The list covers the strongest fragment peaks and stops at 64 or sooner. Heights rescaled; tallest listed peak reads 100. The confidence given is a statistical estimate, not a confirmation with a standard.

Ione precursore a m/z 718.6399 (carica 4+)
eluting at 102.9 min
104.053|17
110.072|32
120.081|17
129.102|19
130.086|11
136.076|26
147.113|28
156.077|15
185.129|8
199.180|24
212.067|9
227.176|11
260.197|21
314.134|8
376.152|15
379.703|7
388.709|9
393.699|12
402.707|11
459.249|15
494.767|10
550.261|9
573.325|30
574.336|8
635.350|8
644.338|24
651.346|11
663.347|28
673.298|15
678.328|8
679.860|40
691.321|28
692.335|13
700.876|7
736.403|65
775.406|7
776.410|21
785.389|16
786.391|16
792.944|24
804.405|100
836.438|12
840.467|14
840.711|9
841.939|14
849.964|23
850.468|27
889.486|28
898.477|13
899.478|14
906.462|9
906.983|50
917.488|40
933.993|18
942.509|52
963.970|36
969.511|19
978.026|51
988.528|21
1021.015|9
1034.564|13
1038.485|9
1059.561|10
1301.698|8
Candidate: TRNTMSLLAANNLLAGLRGEAMPSELK
Match probability: 99%
Matched intensity: 68%
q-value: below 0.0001
Organism: Mus musculus
Peak assignments: y(1)+ = 147.11, y(2)+ = 260.20, y(5)+ = 573.33, y(7)+ = 775.41, y(13)++ = 679.86, y(14)++ = 736.40, y(16)++ = 849.96, y(17)++ = 906.98, y(18)++ = 942.51, y(19)++ = 978.03, y(20)++ = 1034.56, b(6)+ = 691.32, b(7)+ = 804.41, b(7)++ = 402.71, b(8)+ = 917.49, b(8)++ = 459.25, b(9)+ = 988.53, b(9)++ = 494.77, b(10)+ = 1059.56, b(12)++ = 644.34, b(13)++ = 700.88, y(1)-H2O+ = 129.10, y(1)-NH3+ = 130.09, y(17)-NH3++ = 898.48, y(18)-NH3++ = 933.99, y(19)-NH3++ = 969.51, b(7)-H2O+ = 786.39, b(7)-H2O++ = 393.70, b(8)-H2O+ = 899.48, a(7)+ = 776.41, internal LA = 185.13, internal LL-CO = 199.18, internal LL = 227.18, internal PSE = 314.13, M immonium = 104.05, y(16)++ isotope = 850.47

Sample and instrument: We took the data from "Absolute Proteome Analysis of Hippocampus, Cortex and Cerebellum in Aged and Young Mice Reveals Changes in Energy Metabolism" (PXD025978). The sample was sourced from Mus musculus. Digested with trypsin. MS instrument: Q Exactive HF | fragmentation: HCD.